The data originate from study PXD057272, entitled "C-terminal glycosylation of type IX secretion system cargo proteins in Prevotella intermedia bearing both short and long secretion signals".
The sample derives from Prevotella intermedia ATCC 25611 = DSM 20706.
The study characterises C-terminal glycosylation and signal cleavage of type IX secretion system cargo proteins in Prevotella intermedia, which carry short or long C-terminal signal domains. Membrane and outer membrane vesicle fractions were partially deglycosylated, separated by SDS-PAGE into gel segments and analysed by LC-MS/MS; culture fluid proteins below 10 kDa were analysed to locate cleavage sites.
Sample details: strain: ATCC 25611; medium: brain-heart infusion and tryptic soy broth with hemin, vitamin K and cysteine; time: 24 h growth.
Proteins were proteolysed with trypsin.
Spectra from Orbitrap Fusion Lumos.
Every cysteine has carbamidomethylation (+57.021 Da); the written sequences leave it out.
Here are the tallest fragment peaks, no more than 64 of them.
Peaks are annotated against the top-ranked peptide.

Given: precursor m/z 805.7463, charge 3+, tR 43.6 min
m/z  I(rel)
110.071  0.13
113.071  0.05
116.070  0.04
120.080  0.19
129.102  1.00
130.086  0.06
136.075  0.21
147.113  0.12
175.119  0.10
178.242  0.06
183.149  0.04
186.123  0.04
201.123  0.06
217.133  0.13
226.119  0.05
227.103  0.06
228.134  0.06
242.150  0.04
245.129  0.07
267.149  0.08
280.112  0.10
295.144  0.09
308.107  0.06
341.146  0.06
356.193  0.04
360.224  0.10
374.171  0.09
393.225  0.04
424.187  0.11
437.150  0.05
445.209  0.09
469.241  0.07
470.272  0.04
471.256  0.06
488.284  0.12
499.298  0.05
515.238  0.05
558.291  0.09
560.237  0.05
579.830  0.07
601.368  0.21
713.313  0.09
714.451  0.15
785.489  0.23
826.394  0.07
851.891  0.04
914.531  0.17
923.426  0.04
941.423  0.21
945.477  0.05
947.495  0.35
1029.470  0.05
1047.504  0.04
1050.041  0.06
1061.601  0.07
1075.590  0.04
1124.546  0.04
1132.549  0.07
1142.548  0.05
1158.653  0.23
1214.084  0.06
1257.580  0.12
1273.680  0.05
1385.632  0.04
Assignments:
147.113	y1
360.224	y3
488.284	y4
601.368	y5
714.451	y6
785.489	y7
914.531	y8
1061.601	y9
1158.653	y10
579.830	y10++
1273.680	y11
1050.041	y18++
1029.470	b9
515.238	b9++
1142.548	b10
1257.580	b11
129.102	y1-H2O
130.086	y1-NH3
470.272	y4-H2O
471.256	y4-NH3
1124.546	b10-H2O
341.146	internal-PEN
356.193	internal-IQN
374.171	internal-PFE
445.209	internal-PFEA
469.241	internal-KPEN
558.291	internal-PFEAI
713.313	internal-PENKED
120.080	imm(F)
Interpretation: GMKPENKEDIDPFEAIIQNVK
Probability: 99%
PTMs: none | Mass error: +0.8 ppm | Intensity explained: 57% | Cleavages seen: 12 of 20 | Observed mass: 2414.217 Da | Specificity: one end was not made by the enzyme